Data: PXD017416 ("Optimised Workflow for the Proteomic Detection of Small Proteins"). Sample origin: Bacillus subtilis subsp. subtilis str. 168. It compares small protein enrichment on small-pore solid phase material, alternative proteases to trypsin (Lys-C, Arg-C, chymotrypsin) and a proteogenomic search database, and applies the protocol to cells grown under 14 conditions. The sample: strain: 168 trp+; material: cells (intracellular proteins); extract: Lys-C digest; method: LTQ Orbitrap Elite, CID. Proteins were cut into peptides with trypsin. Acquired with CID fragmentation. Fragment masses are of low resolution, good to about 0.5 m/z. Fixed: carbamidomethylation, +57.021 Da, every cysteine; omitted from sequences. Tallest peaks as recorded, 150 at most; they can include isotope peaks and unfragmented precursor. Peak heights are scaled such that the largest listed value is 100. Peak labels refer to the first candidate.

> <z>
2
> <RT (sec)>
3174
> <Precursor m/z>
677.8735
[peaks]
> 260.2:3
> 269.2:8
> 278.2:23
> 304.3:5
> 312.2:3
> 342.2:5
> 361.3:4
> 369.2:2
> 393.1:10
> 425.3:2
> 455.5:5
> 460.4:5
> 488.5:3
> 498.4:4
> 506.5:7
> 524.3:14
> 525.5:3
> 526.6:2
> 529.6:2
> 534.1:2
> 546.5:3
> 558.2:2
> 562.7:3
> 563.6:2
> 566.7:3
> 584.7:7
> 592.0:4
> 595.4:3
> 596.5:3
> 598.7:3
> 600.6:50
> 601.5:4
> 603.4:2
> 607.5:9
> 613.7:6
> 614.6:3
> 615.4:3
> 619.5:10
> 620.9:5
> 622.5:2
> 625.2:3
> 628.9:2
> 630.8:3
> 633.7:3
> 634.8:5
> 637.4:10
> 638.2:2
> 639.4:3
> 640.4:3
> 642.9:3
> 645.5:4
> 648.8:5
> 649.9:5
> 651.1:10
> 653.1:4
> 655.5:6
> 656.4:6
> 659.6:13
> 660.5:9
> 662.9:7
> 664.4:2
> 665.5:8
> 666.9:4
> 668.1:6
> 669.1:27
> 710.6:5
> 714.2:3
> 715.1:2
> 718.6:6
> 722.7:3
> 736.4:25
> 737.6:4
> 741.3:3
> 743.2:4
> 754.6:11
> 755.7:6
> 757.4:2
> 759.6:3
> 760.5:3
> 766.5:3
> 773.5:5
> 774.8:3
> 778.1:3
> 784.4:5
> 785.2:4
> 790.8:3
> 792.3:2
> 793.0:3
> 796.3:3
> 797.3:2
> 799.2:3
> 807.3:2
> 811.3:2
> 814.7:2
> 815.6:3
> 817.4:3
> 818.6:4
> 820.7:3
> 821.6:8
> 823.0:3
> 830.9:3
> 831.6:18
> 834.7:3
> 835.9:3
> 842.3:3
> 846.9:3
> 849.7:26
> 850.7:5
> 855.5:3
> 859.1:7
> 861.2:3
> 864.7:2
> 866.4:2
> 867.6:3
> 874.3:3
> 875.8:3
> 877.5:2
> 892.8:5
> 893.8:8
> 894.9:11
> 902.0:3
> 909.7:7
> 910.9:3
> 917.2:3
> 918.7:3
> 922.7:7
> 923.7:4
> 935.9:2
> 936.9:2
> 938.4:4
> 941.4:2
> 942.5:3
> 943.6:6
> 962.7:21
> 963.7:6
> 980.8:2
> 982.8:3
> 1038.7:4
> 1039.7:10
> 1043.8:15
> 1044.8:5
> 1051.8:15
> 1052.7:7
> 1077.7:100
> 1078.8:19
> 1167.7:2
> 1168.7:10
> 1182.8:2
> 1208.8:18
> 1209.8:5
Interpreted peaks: 278.2 y2, 312.2 b2, 393.1 y3, 524.3 b4, 600.6 y10^2, 619.5 y5, 637.4 b5, 669.1 precursor-H2O^2, 736.4 b6, 737.6 b6 iso1, 821.6 a7, 831.6 y7, 849.7 b7, 850.7 b7 iso1, 962.7 b8, 963.7 b8 iso1, 1043.8 y9, 1044.8 y9 iso1, 1077.7 b9, 1078.8 b9 iso1, 1208.8 b10, 1209.8 b10 iso1
Candidate peptides:
#1 (+26.02)-ERPDLVLLDMK [75%]